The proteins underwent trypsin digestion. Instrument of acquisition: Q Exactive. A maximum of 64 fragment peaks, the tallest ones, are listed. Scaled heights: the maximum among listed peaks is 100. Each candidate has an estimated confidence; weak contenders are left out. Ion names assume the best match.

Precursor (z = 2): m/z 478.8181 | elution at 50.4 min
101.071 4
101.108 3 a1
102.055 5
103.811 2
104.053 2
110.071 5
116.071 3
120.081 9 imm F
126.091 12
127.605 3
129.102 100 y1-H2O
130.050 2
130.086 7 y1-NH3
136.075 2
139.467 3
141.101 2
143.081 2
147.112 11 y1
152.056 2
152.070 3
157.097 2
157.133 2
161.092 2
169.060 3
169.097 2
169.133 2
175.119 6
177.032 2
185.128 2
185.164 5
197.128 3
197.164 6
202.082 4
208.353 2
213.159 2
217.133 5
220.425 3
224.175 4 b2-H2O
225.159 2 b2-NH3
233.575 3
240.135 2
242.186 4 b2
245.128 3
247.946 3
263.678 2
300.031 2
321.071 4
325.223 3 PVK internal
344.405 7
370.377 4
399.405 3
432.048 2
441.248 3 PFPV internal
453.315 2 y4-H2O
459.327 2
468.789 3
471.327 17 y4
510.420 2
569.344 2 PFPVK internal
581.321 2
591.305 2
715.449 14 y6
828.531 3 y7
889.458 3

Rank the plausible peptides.
KLPFPVKK
Est. probability: 0.95

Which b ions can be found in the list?
b2.

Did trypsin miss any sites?
2, on the C-terminal side of K1 and K7.

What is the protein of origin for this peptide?
DNA polymerase (2, P03680, Bacillus phage), residues 125 to 132.